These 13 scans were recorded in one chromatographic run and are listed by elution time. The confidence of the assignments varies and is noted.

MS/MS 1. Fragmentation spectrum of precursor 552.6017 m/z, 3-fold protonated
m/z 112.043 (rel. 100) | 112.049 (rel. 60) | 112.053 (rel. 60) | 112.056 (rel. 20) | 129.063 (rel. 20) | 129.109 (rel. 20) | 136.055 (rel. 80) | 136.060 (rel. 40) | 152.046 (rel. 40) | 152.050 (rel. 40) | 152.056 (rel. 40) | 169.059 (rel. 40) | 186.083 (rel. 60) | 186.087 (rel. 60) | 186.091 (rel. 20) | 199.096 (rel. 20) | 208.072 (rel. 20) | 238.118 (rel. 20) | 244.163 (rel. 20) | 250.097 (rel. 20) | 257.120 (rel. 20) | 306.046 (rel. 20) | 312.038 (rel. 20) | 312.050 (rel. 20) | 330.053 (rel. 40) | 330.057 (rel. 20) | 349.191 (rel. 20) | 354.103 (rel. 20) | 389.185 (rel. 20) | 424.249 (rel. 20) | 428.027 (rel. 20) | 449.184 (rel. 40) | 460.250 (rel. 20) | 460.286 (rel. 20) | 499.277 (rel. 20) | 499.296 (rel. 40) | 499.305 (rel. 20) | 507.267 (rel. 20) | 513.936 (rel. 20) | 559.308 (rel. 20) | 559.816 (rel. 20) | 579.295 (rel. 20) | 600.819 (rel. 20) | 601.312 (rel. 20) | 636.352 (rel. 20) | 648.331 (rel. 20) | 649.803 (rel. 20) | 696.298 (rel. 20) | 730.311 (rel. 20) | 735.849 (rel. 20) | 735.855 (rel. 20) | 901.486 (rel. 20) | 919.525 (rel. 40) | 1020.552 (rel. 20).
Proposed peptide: GQATT[Phospho]PTPSVHGPTPK (0.90); else GQATTPT[Phospho]PSVHGPTPK (0.05)
These differ only in where the modification sits.
Explained intensity: 24%
Taxon: Chlamydomonas reinhardtii
Ions assigned for the first candidate: 169.059 (b2-NH3), 186.087 (b2), 244.163 (y2), 257.120 (b3), 354.103 (int. ATT[Phospho]), 424.249 (y4-H2O), 460.250 (y9++), 499.296 (y5), 559.308 (y11++), 600.819 (y12-H3PO4++), 636.352 (y6), 649.803 (y12++), 735.855 (y14++), 901.486 (y9-H2O), 1020.552 (y10)

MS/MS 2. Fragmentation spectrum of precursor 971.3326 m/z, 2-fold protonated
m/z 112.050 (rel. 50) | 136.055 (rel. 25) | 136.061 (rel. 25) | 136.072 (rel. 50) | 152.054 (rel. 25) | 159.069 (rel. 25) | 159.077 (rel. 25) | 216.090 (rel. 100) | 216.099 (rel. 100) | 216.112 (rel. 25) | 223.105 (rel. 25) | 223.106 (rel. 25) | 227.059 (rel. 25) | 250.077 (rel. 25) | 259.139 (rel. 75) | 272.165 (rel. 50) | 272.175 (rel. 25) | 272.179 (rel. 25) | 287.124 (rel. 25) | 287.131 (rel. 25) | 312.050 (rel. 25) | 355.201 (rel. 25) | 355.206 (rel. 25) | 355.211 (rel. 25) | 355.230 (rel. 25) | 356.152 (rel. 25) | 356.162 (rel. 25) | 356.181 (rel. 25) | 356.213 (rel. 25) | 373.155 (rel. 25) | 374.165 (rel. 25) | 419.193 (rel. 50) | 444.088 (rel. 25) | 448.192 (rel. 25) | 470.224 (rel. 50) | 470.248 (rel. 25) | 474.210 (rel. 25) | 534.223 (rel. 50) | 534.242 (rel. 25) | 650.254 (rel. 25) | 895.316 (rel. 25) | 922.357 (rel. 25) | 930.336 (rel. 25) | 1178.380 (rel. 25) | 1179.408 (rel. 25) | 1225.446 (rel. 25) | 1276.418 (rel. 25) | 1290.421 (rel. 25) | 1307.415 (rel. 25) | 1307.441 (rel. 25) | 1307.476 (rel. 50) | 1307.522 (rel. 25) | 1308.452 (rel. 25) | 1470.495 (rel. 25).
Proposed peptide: SAGASYES[Phospho]DDDDDDM[Oxidation]PR (0.99)
Explained intensity: 26%
Taxon: Chlamydomonas reinhardtii
Ions assigned: 159.077 (b2), 216.099 (b3), 259.139 (a4), 272.175 (y2), 287.131 (b4), 355.211 (y3-CH4SO), 356.152 (b5-H2O), 374.165 (b5), 534.242 (y4), 1178.380 (y10-H3PO4), 1307.441 (y11-H3PO4), 1308.452 (y11-H3PO4 isotope), 1470.495 (y12-H3PO4)

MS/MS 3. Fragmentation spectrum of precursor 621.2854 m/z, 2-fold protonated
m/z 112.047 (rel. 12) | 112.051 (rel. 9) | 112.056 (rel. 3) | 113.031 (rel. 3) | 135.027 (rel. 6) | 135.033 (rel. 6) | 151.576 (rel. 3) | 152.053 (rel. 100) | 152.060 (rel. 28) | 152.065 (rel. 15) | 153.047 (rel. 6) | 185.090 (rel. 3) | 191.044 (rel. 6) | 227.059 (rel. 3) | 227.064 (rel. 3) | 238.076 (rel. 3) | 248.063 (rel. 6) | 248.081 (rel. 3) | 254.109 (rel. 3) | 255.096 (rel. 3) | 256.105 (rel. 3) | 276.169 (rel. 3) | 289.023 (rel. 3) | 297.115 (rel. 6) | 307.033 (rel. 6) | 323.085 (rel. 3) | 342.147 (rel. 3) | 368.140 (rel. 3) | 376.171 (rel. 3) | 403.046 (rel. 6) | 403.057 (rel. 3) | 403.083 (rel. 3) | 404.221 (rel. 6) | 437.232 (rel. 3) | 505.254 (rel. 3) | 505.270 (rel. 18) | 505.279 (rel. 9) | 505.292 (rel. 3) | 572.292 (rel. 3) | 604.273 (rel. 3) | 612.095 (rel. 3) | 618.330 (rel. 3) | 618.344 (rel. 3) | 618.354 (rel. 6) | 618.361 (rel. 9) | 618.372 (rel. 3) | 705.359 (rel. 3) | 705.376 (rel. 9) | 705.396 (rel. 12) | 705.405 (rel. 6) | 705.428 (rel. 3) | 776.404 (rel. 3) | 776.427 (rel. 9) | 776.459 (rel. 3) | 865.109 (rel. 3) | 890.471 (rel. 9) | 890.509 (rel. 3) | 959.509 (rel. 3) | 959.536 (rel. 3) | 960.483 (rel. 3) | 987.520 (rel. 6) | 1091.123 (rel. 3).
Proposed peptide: S[Phospho]PSNASLTGATR (0.85); else SPS[Phospho]NASLTGATR (0.15)
These differ only in where the modification sits.
Explained intensity: 18%
Taxon: Chlamydomonas reinhardtii
Ions assigned for the first candidate: 254.109 (b3-H3PO4), 276.169 (y2), 404.221 (y4), 437.232 (y9-NH3++), 505.270 (y5), 572.292 (prec-H3PO4++), 618.354 (y6), 705.396 (y7), 776.427 (y8), 890.471 (y9), 959.509 (y10-H2O), 960.483 (y10-NH3)

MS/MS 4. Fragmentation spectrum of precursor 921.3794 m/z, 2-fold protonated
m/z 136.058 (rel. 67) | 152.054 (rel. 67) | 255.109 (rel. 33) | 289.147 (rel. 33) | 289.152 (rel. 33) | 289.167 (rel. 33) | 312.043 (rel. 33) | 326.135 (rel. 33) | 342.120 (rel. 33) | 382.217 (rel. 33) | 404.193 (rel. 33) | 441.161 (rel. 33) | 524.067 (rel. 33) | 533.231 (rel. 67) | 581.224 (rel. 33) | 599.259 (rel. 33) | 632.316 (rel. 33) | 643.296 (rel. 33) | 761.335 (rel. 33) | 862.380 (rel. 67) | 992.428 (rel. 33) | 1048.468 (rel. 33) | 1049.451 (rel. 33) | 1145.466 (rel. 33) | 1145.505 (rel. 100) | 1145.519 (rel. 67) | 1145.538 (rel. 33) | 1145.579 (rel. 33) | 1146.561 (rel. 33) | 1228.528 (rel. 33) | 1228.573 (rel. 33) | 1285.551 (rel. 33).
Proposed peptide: DAGGGTGT[Phospho]PGETEVEDGGR (0.98)
Explained intensity: 36%
Taxon: Chlamydomonas reinhardtii
Ions assigned: 289.167 (y3), 404.193 (y4), 533.231 (y5), 643.296 (y13-H3PO4++), 761.335 (y7), 862.380 (y8), 1048.468 (y10), 1145.505 (y11), 1228.528 (y12-H3PO4), 1285.551 (y13-H3PO4)

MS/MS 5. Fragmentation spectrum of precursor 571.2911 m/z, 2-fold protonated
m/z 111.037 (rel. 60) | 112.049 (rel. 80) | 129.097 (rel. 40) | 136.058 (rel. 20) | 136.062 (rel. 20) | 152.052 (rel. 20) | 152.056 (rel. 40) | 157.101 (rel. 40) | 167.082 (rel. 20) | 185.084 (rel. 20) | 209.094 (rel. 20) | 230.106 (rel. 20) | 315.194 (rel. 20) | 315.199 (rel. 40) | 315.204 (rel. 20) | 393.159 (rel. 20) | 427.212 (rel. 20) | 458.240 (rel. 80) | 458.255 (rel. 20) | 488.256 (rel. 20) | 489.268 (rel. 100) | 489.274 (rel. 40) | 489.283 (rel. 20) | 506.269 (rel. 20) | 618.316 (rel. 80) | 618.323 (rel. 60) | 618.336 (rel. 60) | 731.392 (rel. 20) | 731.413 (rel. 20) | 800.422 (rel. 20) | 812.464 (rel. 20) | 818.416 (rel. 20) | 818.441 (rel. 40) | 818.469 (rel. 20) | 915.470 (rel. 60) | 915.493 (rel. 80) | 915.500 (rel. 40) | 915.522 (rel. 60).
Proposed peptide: EPPSLESSPAK (0.99)
Explained intensity: 31%
Taxon: Chlamydomonas reinhardtii
Ions assigned: 209.094 (b2-H2O), 315.204 (y3), 458.240 (y9++), 489.268 (y5), 506.269 (b5-H2O), 618.316 (y6), 731.392 (y7), 800.422 (y8-H2O), 818.416 (y8), 915.470 (y9)

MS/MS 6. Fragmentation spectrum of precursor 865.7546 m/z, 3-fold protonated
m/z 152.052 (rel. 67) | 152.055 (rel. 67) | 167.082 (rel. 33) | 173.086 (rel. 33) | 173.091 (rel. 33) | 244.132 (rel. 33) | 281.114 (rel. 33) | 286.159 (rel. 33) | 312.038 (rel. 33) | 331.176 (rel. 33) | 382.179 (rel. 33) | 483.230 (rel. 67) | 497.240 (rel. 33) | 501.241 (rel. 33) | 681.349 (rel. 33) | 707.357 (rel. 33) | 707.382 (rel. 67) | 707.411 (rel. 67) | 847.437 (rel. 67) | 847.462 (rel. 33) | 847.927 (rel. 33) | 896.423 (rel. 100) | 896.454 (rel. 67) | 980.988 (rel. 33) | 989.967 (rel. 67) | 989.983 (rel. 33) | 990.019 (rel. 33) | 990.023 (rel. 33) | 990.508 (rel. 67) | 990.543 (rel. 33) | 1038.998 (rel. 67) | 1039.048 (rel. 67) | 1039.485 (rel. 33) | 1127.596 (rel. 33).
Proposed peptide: TAASSTPSTPGGS[Phospho]PPGTASSRPPPPPR (0.60)
Ions assigned: 173.091 (b2), 244.132 (b3), 707.382 (y14++), 847.437 (y18-H3PO4++), 896.423 (y18++), 990.019 (y21-H3PO4++), 990.543 (y9), 1038.998 (y21++)

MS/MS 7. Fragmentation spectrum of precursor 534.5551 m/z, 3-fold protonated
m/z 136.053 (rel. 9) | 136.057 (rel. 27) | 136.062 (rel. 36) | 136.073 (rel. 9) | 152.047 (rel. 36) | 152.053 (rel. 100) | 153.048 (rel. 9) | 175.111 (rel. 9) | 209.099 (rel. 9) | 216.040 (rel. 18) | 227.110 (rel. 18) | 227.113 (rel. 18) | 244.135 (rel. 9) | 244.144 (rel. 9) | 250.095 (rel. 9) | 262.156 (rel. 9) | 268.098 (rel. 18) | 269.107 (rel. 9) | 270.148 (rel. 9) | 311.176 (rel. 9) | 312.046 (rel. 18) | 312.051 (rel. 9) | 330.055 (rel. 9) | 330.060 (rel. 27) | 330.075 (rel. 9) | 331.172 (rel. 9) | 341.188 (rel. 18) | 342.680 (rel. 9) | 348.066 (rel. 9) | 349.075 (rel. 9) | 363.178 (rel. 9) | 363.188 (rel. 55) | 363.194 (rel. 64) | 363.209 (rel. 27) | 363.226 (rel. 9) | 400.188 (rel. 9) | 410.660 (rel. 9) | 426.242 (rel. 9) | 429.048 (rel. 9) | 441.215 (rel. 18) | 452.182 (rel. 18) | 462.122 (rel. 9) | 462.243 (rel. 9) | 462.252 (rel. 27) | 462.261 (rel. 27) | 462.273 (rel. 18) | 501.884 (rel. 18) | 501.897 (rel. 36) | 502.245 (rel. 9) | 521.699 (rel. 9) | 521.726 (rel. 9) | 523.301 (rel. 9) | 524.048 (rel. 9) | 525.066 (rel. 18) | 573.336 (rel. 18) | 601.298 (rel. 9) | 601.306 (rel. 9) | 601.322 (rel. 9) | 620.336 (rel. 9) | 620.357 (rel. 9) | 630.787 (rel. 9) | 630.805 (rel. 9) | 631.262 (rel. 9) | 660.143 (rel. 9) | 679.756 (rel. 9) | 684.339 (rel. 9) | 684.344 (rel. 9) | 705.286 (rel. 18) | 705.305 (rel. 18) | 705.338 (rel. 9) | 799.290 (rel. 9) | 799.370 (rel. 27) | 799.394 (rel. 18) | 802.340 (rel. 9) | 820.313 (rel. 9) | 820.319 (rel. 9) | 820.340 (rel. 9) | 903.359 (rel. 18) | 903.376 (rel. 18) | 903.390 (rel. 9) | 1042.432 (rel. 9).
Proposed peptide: SRPPYT[Phospho]DY[Phospho]VSTR (0.99)
Explained intensity: 27%
Taxon: Chlamydomonas reinhardtii
Ions assigned: 136.073 (Imm-Y), 216.040 (Imm-Y(ph)), 227.113 (b2-NH3), 244.144 (b2), 341.188 (b3), 342.680 (b6-H3PO4++), 363.194 (y3), 400.188 (b7-H3PO4++), 410.660 (y6++), 452.182 (y7-H3PO4++), 462.273 (y4), 501.897 (prec-H3PO4+++), 521.699 (b8-H3PO4++), 601.306 (b5), 679.756 (y10++), 684.344 (b6-H3PO4), 705.305 (y5), 799.370 (b7-H3PO4), 820.319 (y6), 903.359 (y7-H3PO4)

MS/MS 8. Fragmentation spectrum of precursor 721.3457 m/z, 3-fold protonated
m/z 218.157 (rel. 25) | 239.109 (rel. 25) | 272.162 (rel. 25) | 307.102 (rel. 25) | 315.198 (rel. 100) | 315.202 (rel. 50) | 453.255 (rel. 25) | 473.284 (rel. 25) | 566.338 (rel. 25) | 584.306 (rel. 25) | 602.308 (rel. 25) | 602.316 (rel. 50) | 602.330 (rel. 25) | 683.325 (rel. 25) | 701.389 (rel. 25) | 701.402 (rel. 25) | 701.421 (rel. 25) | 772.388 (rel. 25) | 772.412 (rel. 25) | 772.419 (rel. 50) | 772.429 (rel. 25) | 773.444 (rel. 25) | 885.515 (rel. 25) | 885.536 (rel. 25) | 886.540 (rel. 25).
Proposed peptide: S[Phospho]PAKSLAGS[Phospho]M[Oxidation]GNLAVEASPAK (0.50); else S[Phospho]PAKS[Phospho]LAGSM[Oxidation]GNLAVEASPAK (0.25); else SPAKS[Phospho]LAGS[Phospho]M[Oxidation]GNLAVEASPAK (0.10)
These differ only in where the modification sits.
Taxon: Chlamydomonas reinhardtii
Ions assigned for the first candidate: 272.162 (int. SLA), 315.202 (y3), 566.338 (b6-H3PO4), 584.306 (y6-H2O), 602.308 (y12++), 602.316 (y6), 701.389 (y7), 772.419 (y8), 885.515 (y9)

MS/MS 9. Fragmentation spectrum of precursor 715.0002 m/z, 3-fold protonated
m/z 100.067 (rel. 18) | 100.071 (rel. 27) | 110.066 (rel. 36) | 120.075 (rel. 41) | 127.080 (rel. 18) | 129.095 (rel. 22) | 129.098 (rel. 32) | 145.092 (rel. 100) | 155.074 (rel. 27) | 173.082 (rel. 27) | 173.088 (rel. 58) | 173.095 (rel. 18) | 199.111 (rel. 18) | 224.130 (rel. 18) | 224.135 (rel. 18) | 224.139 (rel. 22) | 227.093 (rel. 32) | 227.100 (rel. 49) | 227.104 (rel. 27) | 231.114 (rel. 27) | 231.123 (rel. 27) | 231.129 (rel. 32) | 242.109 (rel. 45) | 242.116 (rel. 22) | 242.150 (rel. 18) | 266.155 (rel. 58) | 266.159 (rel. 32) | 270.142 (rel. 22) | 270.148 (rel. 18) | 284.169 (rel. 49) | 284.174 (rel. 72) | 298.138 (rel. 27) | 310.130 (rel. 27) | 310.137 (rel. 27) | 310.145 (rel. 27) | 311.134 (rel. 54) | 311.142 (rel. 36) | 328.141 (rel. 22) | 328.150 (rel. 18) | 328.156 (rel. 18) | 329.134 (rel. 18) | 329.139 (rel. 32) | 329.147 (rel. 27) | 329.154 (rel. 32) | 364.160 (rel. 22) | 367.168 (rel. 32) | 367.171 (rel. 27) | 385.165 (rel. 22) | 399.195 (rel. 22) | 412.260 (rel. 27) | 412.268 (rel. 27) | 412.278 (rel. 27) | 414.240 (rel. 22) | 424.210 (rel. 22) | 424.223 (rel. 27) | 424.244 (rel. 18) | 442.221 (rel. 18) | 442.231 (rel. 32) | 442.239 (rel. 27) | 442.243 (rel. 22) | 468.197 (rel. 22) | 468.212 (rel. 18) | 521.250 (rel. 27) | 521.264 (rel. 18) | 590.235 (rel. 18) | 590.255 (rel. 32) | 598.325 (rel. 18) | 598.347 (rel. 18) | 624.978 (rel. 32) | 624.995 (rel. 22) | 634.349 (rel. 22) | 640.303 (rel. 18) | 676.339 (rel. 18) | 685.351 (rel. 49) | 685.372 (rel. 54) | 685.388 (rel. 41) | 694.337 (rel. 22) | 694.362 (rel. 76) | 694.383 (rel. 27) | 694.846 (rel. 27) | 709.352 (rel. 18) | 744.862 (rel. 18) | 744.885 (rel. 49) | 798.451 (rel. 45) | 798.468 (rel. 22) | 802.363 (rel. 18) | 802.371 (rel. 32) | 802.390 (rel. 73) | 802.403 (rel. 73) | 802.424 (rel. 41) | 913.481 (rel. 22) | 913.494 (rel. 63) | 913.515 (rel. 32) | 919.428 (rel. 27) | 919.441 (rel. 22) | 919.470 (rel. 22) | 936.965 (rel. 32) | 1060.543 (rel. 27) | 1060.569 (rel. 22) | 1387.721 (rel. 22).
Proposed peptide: ATS[Phospho]SIDTPETFDLSADKHK (0.55); else ATSS[Phospho]IDTPETFDLSADKHK (0.40)
These differ only in where the modification sits.
Taxon: Chlamydomonas reinhardtii
Ions assigned for the first candidate: 173.095 (b2), 242.116 (b3-H3PO4), 284.174 (y2), 329.147 (b4-H3PO4), 412.268 (y3), 442.231 (b5-H3PO4), 598.325 (y5), 685.351 (y12-H2O++), 685.372 (y6), 694.337 (y12++), 744.862 (y13++), 798.451 (y7), 802.390 (y14++), 913.481 (y8), 936.965 (y17-H3PO4++), 1060.543 (y9)

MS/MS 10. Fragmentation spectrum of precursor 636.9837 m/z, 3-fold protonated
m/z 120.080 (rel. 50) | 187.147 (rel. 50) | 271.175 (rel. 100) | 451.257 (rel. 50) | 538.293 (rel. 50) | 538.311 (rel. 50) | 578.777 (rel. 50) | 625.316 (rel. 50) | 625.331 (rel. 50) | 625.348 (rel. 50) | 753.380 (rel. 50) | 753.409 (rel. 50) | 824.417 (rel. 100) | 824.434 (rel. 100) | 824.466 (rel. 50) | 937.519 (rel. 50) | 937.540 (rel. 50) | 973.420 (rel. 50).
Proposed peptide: M[Oxidation]SVGESFAFLAQSSYIR (0.90)
Explained intensity: 43%
Taxon: Chlamydomonas reinhardtii
Ions assigned: 120.080 (Imm-F), 271.175 (y2-NH3), 538.293 (y4), 625.331 (y5), 753.380 (y6), 824.434 (y7), 937.519 (y8)

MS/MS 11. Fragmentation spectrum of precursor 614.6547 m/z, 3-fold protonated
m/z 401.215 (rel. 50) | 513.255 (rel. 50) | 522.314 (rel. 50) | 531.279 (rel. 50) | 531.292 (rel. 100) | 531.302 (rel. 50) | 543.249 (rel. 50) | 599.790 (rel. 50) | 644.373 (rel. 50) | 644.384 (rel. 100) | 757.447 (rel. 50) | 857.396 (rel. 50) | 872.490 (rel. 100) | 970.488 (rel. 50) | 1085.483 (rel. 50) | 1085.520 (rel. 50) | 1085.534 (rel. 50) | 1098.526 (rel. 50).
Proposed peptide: LPERDDMLDILNELR (0.90)
Explained intensity: 48%
Taxon: Chlamydomonas reinhardtii
Ions assigned: 531.292 (y4), 543.249 (b9++), 599.790 (b10++), 644.373 (y5), 757.447 (y6), 857.396 (b7), 872.490 (y7), 1085.483 (b9)

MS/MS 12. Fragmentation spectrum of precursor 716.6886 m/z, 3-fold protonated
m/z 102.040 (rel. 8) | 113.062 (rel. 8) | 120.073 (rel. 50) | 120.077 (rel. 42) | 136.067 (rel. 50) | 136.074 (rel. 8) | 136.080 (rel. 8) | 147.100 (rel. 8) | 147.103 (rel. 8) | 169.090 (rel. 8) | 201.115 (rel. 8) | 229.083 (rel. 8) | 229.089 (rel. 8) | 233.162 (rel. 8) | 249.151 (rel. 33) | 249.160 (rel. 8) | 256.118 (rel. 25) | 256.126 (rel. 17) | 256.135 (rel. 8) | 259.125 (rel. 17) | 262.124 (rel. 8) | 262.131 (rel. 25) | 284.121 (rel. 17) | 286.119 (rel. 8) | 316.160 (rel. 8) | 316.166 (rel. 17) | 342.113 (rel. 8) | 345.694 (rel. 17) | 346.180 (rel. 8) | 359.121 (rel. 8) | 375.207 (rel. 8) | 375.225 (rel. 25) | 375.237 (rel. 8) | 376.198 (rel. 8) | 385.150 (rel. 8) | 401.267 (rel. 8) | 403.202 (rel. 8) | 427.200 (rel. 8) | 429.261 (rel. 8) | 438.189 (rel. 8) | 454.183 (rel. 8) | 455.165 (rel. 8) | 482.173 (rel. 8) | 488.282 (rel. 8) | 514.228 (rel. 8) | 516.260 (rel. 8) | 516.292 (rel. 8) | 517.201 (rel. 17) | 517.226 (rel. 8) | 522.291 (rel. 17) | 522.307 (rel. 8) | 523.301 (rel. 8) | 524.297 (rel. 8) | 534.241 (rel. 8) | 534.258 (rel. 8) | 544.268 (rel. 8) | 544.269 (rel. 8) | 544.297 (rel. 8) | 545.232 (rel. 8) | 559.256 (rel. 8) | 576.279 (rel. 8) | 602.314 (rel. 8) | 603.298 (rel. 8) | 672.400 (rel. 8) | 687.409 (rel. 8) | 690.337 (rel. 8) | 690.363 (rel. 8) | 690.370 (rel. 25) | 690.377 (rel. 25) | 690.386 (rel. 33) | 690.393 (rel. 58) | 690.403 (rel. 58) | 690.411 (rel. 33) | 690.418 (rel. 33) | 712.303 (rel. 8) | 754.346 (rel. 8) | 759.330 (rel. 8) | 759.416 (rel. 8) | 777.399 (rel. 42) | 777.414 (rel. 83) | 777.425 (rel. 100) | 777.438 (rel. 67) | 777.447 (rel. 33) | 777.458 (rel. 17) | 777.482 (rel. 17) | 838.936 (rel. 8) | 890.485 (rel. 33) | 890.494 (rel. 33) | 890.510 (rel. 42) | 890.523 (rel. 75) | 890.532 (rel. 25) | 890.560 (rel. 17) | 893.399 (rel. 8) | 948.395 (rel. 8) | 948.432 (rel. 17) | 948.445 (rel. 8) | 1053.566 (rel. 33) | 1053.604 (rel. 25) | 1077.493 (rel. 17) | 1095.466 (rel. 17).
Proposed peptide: ASFNNIEDGFYISPAFLDK (0.90)
Explained intensity: 17%
Ions assigned: 136.074 (Imm-Y), 345.694 (y6++), 375.225 (y3), 517.201 (b5-NH3), 522.291 (y4), 534.241 (b5), 690.386 (y6), 759.330 (b7-NH3), 759.416 (y7-H2O), 777.414 (y7), 890.494 (y8), 948.395 (b9), 1053.566 (y9), 1095.466 (b10)

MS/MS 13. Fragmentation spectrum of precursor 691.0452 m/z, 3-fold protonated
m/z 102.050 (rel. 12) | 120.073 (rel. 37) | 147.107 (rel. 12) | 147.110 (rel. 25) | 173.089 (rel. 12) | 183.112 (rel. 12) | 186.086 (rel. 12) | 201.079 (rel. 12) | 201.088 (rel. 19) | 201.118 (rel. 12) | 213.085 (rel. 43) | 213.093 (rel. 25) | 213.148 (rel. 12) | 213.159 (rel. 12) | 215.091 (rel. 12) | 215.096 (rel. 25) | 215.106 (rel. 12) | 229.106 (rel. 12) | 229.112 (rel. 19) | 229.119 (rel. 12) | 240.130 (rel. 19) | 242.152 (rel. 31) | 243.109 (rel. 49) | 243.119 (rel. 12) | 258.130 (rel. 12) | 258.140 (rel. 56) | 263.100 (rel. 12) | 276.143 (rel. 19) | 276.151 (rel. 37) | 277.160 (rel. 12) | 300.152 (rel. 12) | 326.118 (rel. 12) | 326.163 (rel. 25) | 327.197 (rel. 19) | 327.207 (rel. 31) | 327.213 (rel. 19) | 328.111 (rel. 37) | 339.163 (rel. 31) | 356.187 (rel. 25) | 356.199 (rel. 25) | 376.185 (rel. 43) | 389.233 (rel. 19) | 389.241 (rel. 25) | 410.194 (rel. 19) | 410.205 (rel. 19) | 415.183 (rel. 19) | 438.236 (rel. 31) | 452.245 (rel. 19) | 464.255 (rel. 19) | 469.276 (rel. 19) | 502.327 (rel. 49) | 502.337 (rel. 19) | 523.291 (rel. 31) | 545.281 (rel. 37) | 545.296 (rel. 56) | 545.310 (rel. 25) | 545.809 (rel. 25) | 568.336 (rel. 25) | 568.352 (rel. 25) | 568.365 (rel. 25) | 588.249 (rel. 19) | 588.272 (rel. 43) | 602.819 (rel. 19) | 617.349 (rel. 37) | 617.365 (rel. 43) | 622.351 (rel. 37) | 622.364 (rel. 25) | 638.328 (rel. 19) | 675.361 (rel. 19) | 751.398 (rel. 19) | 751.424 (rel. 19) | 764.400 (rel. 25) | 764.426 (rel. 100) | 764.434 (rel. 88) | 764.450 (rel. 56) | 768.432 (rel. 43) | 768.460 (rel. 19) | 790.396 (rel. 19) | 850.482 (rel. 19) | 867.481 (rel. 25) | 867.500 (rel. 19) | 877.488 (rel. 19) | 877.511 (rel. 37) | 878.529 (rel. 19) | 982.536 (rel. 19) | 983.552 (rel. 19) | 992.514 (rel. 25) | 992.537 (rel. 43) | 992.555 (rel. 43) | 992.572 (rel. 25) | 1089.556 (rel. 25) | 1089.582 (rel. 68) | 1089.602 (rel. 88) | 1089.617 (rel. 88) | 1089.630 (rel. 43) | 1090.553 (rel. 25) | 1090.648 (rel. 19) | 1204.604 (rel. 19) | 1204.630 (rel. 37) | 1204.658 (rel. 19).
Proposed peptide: VLNAGLAEVDPDLFDIIEK (0.99)
Explained intensity: 35%
Taxon: Chlamydomonas reinhardtii
Ions assigned: 147.110 (y1), 213.159 (b2), 242.152 (int. AGL), 243.109 (int. NAG), 258.140 (y2-H2O), 276.151 (y2), 327.207 (b3), 389.241 (y3), 415.183 (int. AEVD), 438.236 (b5-NH3), 502.327 (y4), 545.296 (y9++), 568.352 (b6), 588.272 (int. PDLFD), 602.819 (y10++), 617.349 (y5), 622.351 (b7-NH3), 751.398 (b8-NH3), 764.426 (y6), 768.432 (b8), 850.482 (b9-NH3), 867.500 (b9), 877.511 (y7), 982.536 (b10), 992.537 (y8), 1089.582 (y9), 1204.604 (y10)

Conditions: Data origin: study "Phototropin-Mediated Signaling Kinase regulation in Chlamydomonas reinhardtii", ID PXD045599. This one is from Chlamydomonas reinhardtii. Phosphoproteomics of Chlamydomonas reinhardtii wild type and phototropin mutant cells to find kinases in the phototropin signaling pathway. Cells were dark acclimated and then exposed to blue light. The protease here was trypsin. Recorded on TripleTOF 5600.